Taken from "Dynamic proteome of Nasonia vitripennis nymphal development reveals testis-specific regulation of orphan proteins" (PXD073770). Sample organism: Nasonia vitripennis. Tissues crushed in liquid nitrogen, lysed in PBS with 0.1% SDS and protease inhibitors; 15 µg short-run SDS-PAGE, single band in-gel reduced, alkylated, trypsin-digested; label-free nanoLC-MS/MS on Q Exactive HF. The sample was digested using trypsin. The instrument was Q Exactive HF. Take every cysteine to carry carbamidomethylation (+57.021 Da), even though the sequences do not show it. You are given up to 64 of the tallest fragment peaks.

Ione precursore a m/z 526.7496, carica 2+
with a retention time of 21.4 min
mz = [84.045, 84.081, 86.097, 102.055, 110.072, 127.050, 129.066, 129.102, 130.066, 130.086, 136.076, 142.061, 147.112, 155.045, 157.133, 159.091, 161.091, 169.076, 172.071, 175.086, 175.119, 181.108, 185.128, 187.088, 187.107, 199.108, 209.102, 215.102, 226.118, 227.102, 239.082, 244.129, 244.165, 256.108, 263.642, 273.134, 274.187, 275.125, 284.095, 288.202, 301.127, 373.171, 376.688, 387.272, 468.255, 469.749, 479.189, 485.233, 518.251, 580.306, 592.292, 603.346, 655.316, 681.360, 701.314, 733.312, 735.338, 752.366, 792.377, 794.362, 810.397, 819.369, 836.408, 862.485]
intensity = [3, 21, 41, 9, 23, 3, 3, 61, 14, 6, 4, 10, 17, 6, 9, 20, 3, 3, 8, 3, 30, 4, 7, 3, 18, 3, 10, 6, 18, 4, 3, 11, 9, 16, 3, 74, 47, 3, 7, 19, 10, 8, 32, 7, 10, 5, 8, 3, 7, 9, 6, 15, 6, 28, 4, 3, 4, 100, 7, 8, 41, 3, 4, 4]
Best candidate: NWPEHDVR
ID confidence: 99%
Not ruled out: none
Formula: C46H65N15O14 | Mass error: +1.0 ppm | Cleavages seen: 5 of 7 | Measured neutral mass: 1051.485 Da | Order not fixed by the main ion series: N1-W2, H5-D6
Assigned peaks: 84.05 = immonium E-H2O, 102.06 = immonium E, 110.07 = immonium H, 159.09 = immonium W, 175.12 = y1, 263.64 = y4^2, 273.13 = a2, 274.19 = y2, 301.13 = b2, 376.69 = y6^2, 479.19 = PEHD internal, 655.32 = y5, 735.34 = y6-NH3, 752.37 = y6